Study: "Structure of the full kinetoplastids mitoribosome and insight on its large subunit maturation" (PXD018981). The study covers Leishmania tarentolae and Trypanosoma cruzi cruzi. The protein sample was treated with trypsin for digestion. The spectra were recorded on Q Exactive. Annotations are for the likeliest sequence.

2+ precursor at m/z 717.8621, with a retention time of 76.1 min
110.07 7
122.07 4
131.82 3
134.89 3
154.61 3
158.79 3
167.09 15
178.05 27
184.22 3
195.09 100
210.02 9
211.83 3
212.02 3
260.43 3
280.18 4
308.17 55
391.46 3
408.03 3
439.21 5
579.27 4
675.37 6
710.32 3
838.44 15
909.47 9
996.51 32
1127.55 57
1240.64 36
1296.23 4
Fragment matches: 675.37 [y6], 838.44 [y7 +Y], 909.47 [y8 +A], 996.51 [y9 +S], 1127.55 [y10 +M], 1240.64 [y11 +I], 195.09 [b2 +GH], 308.17 [b3 +I], 439.21 [b4 +M], 579.27 [b6-H2O], 167.09 [a2], 280.18 [a3], 110.07 [imm H]
Candidate sequences: {"GHIMSAYTTLQGR": "very strong, 99%"}
Modified residues: none | Elemental formula: C61H99N19O19S | Monoisotopic mass: 1433.7085 Da | Precursor error: +0.8 ppm | Matched intensity: 82% | Cleavages seen: 6 of 12 | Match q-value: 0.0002 | Neutral mass: 1433.710 Da